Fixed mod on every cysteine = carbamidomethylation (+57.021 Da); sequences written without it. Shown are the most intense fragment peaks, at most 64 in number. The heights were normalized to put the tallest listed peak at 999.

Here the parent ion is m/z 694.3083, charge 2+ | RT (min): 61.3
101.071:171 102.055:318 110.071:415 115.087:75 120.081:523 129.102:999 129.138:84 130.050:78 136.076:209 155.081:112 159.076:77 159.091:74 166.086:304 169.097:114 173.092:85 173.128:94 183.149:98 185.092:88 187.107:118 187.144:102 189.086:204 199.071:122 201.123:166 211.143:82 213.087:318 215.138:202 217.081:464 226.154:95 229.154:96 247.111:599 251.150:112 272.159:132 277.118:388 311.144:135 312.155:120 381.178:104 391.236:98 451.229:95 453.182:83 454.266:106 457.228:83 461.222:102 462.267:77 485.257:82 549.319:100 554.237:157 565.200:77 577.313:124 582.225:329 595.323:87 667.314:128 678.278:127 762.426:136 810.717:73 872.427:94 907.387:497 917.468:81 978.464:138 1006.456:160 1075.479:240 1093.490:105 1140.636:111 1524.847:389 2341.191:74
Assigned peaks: y1 +F 166.086, b4 453.182, b5 +E 582.225, b8 +LPD 907.387, b9 +V 1006.456, b10 +S 1093.490, y2-H2O 277.118, b5-NH3 565.200, b6-NH3 678.278, b10-H2O 1075.479, a9 978.464, int. PDV 312.155, imm E 102.055, imm H 110.071, imm F 120.081
Candidate sequences:
* NSNHELPDVSEF (99%)
Modifications: none | Molecular formula: C59H86N16O23 | Precursor error: -2.3 ppm | From protein: Endoplasmic reticulum membrane protein complex subunit 7 (Emc7, Q9EP72) | Location: 201-212 | Organism: Mus musculus | Precursor neutral mass: 1386.602 Da | Residues the ladder does not order: N1-H4, L6-D8

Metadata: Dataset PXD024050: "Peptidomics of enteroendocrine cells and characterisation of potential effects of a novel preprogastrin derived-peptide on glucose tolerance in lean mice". Species sampled: Mus musculus. Measurement was carried out with no protease digestion. Spectrometer: Q Exactive.